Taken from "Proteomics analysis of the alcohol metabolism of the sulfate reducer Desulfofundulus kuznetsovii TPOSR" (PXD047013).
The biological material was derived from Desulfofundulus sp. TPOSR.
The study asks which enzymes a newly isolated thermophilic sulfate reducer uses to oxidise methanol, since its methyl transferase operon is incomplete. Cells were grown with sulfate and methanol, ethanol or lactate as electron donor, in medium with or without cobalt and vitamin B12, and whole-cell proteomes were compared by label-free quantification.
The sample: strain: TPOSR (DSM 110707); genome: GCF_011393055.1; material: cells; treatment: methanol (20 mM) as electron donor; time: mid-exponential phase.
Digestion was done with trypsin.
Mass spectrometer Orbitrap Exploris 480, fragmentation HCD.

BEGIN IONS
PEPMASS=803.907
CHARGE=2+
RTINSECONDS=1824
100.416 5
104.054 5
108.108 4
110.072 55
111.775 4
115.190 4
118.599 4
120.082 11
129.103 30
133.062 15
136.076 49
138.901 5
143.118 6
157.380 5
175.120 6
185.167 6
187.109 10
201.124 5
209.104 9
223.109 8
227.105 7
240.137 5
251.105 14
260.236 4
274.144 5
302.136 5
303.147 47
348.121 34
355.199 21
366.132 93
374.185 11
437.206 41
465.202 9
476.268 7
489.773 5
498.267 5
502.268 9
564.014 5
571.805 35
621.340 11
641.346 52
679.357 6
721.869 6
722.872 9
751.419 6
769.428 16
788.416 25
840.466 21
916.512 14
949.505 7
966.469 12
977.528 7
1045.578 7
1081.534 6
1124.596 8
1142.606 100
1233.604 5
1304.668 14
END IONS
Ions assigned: 303.147 is y2 +HF, 374.185 is y3 +A, 641.346 is y6 +PGI, 788.416 is y7 +F, 916.512 is y8 +K, 1142.606 is y10 +PE, 571.805 is y10^2+, 621.340 is y11^2+ +V, 251.105 is b2 +YS, 366.132 is b3 +D, 465.202 is b4 +V, 966.469 is b8, 1304.668 is b12, 1124.596 is y10-H2O, 348.121 is b3-H2O, 223.109 is a2, 437.206 is a4, 209.104 is internal AH, 227.105 is internal PE, 302.136 is internal SDV, 355.199 is internal PEK, 476.268 is internal PGIAH, 502.268 is internal PEKF, 110.072 is imm H, 120.082 is imm F, 136.076 is imm Y
Possible peptides:
1. YSDVPEKFPGIAHF	0.99
Molecular formula: C77H107N17O21 | Theoretical neutral mass: 1605.7827 Da | Bond coverage: 8 of 13 | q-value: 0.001 | Measured neutral mass: 1605.799 Da | Peptide ends: one end was not made by the enzyme